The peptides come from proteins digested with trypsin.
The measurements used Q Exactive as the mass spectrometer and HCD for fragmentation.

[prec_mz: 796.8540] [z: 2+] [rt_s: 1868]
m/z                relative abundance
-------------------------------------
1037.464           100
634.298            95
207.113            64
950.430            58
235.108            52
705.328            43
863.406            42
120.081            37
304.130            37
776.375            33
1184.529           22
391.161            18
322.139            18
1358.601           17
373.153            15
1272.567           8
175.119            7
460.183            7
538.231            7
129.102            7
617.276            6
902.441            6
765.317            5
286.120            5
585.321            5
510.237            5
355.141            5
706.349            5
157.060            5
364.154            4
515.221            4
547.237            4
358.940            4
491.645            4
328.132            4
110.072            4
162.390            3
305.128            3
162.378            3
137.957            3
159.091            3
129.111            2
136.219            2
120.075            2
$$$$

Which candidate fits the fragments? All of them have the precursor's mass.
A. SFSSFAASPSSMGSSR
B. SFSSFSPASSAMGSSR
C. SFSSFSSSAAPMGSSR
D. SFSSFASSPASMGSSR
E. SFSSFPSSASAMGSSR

C

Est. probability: 99%
Explained peaks:
- Imm-F, 120.081
- y1, 175.119
- a2, 207.113
- b2, 235.108
- internal PMG, 286.120
- b3-H2O, 304.130
- b3, 322.139
- internal PMGS, 373.153
- b4-H2O, 391.161
- internal PMGSS, 460.183
- y11-H2O(2+), 510.237
- b5-H2O, 538.231
- y6-NH3, 617.276
- y6, 634.298
- y7, 705.328
- y8, 776.375
- y9, 863.406
- y10, 950.430
- y11, 1037.464
- y12, 1184.529
- y14, 1358.601